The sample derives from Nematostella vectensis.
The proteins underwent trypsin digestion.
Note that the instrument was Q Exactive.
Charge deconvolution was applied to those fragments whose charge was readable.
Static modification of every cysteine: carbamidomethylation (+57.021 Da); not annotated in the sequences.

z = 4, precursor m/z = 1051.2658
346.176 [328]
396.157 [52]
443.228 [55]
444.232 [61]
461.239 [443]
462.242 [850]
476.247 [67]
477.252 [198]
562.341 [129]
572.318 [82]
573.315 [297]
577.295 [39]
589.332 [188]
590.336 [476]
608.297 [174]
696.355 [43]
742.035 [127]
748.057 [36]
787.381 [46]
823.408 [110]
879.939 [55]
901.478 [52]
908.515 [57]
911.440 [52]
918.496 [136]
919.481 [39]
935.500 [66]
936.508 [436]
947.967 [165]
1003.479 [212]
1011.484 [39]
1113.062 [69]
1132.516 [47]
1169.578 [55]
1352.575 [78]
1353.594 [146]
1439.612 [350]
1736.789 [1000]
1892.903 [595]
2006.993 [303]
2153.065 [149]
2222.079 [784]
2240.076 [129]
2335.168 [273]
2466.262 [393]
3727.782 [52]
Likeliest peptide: TM(+15.99)FPGFIEPHQHAIQAAIFSILPSISGYECFSYAEVK, probable
Modified residues: oxidation on M2 | Monoisotopic mass: 4201.0329 Da | Precursor error: +0.3 ppm | Explained intensity: 42% | Bonds covered: 10 of 36 | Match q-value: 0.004 | Neutral mass: 4201.034 Da | Order not shown by the fragments: T1-F3, P4-A16, I18-F19, P23-I25, G27-Y28, E29-F31, S32-K37
Labelled peaks: 396.157 b3, 696.355 y6, 911.440 b16^2, 1132.516 y9, 1169.578 b31^3, 1352.575 y11, 1439.612 y12, 1736.789 y15, 1892.903 b17, 2153.065 b19, 2222.079 b20-H2O, 2240.076 b20, 2335.168 b21-H2O, 2466.262 b22